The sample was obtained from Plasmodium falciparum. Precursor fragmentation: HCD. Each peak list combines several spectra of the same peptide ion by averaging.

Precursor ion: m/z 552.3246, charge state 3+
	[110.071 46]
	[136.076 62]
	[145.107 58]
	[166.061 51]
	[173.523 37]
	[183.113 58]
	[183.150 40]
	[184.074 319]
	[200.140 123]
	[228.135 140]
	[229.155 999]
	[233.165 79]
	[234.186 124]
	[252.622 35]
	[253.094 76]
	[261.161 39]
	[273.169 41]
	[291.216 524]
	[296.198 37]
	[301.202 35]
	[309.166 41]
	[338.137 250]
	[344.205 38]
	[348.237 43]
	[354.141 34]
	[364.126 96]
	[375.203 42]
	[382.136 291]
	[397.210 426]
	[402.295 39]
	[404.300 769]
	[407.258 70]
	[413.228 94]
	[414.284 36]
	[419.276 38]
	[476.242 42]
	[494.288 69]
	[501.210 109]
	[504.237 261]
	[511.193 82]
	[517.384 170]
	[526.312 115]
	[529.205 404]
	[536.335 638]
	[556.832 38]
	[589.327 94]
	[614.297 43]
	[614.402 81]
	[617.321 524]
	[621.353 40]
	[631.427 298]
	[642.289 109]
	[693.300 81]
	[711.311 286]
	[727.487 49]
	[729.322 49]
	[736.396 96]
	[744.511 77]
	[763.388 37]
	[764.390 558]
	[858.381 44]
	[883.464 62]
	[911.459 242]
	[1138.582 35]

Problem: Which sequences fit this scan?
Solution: (itraq4)-QAC(cam)LFFLNILK(itraq4)
Confidence in the match: very strong, 99%

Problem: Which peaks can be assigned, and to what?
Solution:
- y1+, 291.216
- y2+, 404.300
- y3+, 517.384
- y4+, 631.427
- y5+, 744.511
- b1+, 273.169
- b2+, 344.205
- b3+, 504.237
- b4+, 617.321
- b5+, 764.390
- b6+, 911.459
- b8+, 1138.582
- y4-NH3+, 614.402
- y5-NH3+, 727.487
- a3+, 476.242
- a4+, 589.327
- a5+, 736.396
- a6+, 883.464
- int. FLN, 375.203
- cleaved tag, 145.107

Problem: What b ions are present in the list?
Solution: b1, b2, b3, b4, b5, b6 and b8.

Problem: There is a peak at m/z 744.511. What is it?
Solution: Identity of m/z 744.511: y5+ - the last 5 residues (LNILK), charge 1+.